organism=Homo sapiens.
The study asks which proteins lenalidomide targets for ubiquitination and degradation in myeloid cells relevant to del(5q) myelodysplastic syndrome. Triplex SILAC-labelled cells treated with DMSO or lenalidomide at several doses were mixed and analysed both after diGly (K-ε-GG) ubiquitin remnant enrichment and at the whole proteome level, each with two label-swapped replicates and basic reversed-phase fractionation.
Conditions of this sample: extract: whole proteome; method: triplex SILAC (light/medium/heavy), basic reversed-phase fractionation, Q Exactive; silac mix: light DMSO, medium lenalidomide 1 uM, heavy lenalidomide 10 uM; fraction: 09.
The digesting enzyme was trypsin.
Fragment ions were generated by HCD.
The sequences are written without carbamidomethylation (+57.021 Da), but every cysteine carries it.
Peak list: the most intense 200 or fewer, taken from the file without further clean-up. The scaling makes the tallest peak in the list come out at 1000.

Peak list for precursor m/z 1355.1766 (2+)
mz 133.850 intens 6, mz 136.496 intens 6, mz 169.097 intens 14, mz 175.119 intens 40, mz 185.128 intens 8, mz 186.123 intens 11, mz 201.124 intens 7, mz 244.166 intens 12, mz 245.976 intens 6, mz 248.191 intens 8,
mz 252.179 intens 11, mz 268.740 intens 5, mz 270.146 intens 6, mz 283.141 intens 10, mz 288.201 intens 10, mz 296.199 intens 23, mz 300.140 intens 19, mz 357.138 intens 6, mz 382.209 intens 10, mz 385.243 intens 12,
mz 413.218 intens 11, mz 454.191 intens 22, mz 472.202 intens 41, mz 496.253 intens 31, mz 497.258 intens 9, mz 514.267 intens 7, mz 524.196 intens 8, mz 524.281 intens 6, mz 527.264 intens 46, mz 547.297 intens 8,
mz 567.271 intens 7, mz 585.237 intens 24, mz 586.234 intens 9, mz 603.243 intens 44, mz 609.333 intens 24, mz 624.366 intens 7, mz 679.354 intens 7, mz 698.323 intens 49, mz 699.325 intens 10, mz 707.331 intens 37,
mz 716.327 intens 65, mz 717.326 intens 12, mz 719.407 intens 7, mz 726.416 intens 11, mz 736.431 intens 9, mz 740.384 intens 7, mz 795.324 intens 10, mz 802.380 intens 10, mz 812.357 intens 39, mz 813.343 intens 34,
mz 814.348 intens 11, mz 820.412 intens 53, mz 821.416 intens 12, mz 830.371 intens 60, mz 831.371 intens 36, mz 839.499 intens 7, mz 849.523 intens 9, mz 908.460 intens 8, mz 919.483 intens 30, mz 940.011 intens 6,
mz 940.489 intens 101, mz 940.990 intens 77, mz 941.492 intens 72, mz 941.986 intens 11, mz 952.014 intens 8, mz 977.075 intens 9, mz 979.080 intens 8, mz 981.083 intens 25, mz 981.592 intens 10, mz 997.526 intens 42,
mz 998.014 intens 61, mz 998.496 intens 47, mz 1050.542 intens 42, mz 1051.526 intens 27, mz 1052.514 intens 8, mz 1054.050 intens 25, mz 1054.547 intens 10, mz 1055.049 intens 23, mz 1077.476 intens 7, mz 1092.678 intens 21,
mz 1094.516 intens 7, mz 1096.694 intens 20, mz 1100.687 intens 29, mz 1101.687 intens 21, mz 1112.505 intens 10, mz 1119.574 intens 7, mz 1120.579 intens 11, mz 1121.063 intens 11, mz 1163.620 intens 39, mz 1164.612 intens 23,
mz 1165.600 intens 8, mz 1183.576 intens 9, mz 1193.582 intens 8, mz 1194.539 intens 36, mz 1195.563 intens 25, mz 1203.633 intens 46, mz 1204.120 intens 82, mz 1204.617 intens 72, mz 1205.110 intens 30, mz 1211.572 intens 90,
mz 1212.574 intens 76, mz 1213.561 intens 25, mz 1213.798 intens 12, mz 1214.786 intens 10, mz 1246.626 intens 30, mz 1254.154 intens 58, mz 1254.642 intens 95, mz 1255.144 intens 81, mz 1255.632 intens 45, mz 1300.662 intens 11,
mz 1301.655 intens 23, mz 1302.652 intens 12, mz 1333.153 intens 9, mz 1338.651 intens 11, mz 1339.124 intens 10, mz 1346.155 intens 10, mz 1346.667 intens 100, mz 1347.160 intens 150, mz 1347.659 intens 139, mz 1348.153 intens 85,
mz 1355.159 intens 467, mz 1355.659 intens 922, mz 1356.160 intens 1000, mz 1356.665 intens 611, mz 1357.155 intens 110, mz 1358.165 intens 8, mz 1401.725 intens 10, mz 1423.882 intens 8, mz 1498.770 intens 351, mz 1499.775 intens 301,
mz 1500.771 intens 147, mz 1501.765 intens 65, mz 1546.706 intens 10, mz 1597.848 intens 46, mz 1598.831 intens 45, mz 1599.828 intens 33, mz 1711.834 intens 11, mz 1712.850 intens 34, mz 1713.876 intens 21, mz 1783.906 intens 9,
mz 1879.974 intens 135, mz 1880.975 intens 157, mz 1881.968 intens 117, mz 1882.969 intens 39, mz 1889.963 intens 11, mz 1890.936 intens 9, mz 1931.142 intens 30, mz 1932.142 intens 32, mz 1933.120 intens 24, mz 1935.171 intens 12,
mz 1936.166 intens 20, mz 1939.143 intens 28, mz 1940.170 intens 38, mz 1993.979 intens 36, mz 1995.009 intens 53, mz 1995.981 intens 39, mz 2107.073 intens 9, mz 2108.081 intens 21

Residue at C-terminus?
It is arginine (R).

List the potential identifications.
SDTPAMLNPANVPTHLMVLCCVLR (prob. 0.99)

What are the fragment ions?
169.10 is int(PA); 175.12 is y1; 270.15 is int(TPA); 283.14 is int(NPA); 288.20 is y2; 382.21 is int(PANV); 454.19 is b5-H2O; 472.20 is b5; 527.26 is int(PAMLN); 547.30 is y4; 585.24 is b6-H2O; 603.24 is b6; 679.35 is int(PTHLMV); 698.32 is b7-H2O; 699.33 is b7-H2O iso1; 707.33 is y5; 716.33 is b7; 717.33 is b7 iso1; 802.38 is a8; 812.36 is b8-H2O; 813.34 is b8-NH3; 814.35 is b8-NH3 iso1; 820.41 is y6; 821.42 is y6 iso1; 830.37 is b8; 831.37 is b8 iso1; 919.48 is y7; 940.49 is y16²⁺; 940.99 is y16²⁺ iso1; 941.49 is y16²⁺ iso2; 941.99 is y16²⁺ iso3; 997.53 is y17²⁺; 1050.54 is y8; 1054.05 is y18²⁺; 1054.55 is y18²⁺ iso1; 1055.05 is y18²⁺ iso2; 1112.51 is b11; 1119.57 is y19²⁺; 1163.62 is y9; 1183.58 is a12; 1193.58 is b12-H2O; 1194.54 is b12-NH3; 1203.63 is y21²⁺; 1211.57 is b12; 1212.57 is b12 iso1; 1254.15 is y22²⁺; 1300.66 is y10; 1346.16 is parent-H2O²⁺; 1346.67 is parent-NH3²⁺; 1347.16 is parent-NH3²⁺ iso1; 1347.66 is parent-NH3²⁺ iso2; 1348.15 is parent-NH3²⁺ iso3; 1401.73 is y11; 1498.77 is y12; 1499.78 is y12 iso1; 1500.77 is y12 iso2; 1501.77 is y12 iso3; 1546.71 is b15; 1597.85 is y13; 1879.97 is y16; 1880.98 is y16 iso1; 1881.97 is y16 iso2; 1882.97 is y16 iso3; 1993.98 is y17; 2107.07 is y18; 2108.08 is y18 iso1

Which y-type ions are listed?
y1, y2, y4, y5, y6, y7, y8, y9, y10, y11, y12, y13, y16, y17, y18, y19, y21 and y22.

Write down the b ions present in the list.
b5, b6, b7, b8, b11, b12 and b15.

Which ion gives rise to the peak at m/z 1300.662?
You are looking at y10 at m/z 1300.662, which corresponds to the last 10 residues (HLMVLCCVLR), charge 1+.